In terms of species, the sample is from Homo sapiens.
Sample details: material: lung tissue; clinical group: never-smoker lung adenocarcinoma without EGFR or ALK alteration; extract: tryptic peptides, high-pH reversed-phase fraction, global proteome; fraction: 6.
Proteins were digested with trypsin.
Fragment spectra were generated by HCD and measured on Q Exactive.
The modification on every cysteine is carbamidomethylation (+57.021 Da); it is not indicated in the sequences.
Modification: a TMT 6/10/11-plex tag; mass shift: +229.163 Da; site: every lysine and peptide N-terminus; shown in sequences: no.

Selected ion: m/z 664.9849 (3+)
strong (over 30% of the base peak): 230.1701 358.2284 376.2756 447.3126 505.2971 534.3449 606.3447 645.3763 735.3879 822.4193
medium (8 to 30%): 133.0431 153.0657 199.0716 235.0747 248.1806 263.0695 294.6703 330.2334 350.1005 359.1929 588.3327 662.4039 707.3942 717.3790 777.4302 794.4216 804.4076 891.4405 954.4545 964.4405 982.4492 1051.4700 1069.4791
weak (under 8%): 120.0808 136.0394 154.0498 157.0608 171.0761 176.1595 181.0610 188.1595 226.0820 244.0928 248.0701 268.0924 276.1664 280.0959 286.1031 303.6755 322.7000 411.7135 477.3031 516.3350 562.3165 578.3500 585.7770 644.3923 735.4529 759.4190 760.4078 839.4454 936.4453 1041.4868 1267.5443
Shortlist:
1. QFTESCSM(ox)DQSAK (prob. 0.99)
Modifications: oxidation on M8 | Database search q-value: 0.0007 | From protein: Cathepsin E (CTSE, P14091) | Position in protein: 55-67 | Neutral mass: 1991.933 Da | Order not shown by the fragments: none
Peaks accounted for:
  120.0808 immonium F
  133.0431 immonium C(cam)
  230.1701 whole tag
  235.0747 internal SM(ox)
  244.0928 internal DQ
  248.0701 internal SC
  263.0695 internal M(ox)D
  322.7000 y4-H2O++
  330.2334 a1
  350.1005 internal SM(ox)D
  358.2284 b1
  376.2756 y1
  447.3126 y2
  477.3031 a2
  505.2971 b2
  516.3350 y3-H2O
  534.3449 y3
  578.3500 a3
  588.3327 b3-H2O
  606.3447 b3
  644.3923 y4-H2O
  645.3763 y4-NH3
  662.4039 y4
  707.3942 a4
  717.3790 b4-H2O
  735.3879 b4
  759.4190 y5-H2O
  760.4078 y5-NH3
  777.4302 y5
  794.4216 a5
  804.4076 b5-H2O
  822.4193 b5
  954.4545 a6
  964.4405 b6-H2O
  982.4492 b6
  1041.4868 a7
  1051.4700 b7-H2O
  1069.4791 b7
  1267.5443 b9-CH4SO